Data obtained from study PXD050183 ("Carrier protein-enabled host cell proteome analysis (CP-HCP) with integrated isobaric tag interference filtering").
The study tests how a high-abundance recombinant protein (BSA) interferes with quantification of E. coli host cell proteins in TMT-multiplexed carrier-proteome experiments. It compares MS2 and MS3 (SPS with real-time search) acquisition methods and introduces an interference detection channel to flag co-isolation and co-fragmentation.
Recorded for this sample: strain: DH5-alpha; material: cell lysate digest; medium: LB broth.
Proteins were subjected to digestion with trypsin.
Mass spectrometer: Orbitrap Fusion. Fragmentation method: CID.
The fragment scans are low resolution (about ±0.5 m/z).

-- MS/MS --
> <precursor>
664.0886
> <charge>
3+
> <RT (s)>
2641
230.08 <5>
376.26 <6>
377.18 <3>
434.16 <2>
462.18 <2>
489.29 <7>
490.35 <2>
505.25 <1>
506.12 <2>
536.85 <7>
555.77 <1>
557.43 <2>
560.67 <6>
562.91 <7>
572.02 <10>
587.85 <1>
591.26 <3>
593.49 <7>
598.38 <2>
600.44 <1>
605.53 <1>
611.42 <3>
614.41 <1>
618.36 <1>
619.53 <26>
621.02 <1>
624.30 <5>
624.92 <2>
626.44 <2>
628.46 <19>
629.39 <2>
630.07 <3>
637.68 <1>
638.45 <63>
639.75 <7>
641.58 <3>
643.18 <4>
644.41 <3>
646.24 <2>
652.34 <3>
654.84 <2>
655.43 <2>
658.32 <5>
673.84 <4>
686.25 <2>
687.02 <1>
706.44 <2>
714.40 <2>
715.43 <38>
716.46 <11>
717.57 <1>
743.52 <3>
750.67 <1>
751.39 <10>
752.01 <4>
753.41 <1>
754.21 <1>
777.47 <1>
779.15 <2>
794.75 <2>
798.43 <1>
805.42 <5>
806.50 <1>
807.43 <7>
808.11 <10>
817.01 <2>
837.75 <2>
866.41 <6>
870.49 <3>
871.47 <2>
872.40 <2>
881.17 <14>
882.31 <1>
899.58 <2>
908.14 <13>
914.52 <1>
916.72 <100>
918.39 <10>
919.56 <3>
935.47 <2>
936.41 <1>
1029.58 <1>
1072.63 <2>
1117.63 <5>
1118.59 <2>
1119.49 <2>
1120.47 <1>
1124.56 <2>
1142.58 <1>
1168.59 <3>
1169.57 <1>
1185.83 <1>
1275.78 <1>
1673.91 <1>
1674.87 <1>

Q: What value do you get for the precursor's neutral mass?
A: The value is 1989.244 Da, the product of (m/z − 1.00728) and 3.

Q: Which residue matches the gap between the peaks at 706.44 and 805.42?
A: Taking the difference yields 98.98, in agreement with valine (V), residue mass 99.07.

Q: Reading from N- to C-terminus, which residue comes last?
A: Lysine, i.e. K.

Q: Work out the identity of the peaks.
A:
y1 +K(tmt): 376.26
y2 +I: 489.29
y4 +PE: 715.43
y5^2 +K(tmt): 536.85
y6^2 +L: 593.49
y7^2 +V: 643.18
y9^2 +NS: 743.52
y11^2 +GA: 807.43
b5: 706.44
b6 +V: 805.42
b7 +L: 918.39
b8 +K(tmt): 1275.78
b8^2: 638.45
b10^2 +PE: 751.39
b11^2 +I: 808.11
y2 M+1: 490.35
y4 M+1: 716.46
b6 M+1: 806.50
b7 M+1: 919.56

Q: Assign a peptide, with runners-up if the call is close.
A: (tmt)-FGANSVLK(tmt)PEIK(tmt), 0.99

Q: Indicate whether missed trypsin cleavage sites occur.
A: None present.

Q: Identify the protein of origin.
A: Aerobic glycerol-3-phosphate dehydrogenase (glpD, P13035), residues 125 to 136.

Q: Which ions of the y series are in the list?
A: y1, y2, y4, y5, y6, y7, y9 and y11.

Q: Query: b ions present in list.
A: b5, b6, b7, b8, b10 and b11.